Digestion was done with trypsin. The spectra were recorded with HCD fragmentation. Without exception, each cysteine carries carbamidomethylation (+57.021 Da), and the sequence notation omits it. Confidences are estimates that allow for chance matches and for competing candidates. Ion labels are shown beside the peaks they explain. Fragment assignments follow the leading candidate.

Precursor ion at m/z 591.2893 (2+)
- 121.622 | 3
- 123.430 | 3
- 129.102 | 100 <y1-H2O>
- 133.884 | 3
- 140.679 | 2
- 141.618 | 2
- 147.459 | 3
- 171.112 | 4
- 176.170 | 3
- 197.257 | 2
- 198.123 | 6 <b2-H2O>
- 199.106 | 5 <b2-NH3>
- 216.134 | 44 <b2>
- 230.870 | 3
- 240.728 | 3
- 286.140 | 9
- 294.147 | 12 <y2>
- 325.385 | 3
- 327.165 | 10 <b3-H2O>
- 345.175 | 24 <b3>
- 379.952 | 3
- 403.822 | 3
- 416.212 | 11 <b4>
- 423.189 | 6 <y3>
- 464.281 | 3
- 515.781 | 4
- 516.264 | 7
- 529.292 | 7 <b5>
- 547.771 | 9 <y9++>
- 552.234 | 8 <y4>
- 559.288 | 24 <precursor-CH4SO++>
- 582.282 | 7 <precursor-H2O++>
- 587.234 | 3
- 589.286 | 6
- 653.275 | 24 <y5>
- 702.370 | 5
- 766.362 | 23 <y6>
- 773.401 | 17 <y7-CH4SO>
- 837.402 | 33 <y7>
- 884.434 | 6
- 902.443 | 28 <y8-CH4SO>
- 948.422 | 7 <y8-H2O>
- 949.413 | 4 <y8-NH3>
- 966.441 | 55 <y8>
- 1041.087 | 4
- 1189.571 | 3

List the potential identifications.
SKEALTEEM[Oxidation]K (prob. 0.99)

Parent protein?
Protein phosphatase 1 regulatory subunit 21 (PPP1R21, Q6ZMI0), residues 709 to 718.